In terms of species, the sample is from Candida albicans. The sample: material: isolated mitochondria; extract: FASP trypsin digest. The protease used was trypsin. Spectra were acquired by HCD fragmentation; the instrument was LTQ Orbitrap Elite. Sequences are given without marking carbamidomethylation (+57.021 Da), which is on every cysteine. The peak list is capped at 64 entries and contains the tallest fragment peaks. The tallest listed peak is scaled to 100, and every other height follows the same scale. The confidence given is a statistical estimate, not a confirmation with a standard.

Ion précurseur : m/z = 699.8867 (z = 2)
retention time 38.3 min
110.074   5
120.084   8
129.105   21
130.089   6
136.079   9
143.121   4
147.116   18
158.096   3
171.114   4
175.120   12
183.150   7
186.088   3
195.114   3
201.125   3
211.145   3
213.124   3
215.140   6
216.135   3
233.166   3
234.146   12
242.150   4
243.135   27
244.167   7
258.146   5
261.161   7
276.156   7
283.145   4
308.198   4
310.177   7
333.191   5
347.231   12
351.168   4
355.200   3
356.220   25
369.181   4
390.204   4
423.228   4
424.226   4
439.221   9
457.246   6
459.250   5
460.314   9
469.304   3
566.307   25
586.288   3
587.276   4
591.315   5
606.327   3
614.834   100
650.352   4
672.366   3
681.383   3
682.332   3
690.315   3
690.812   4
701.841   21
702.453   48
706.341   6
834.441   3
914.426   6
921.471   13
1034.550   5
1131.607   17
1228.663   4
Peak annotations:
175.120	y1
591.315	y5
706.341	y6
834.441	y7
921.471	y8
1034.550	y9
1131.607	y10
566.307	y10^2
1228.663	y11
614.834	y11^2
650.352	y12^2
171.114	b2
158.096	y1-17
143.121	a2
308.198	internal PPI
Assignment: VAPPISKDEVTSR
Probability: 0.99
Modifications: none; Mass error: +5.3 ppm; Share of listed intensity explained: 35%; From protein: Acyl carrier protein (ACP12, Q5AHH7); Position in protein: 26-38; Protein's organism: Candida albicans; Measured neutral mass: 1397.759 Da; Peptide ends: one end was not made by the enzyme; Order not fixed by the main ion series: E9-S12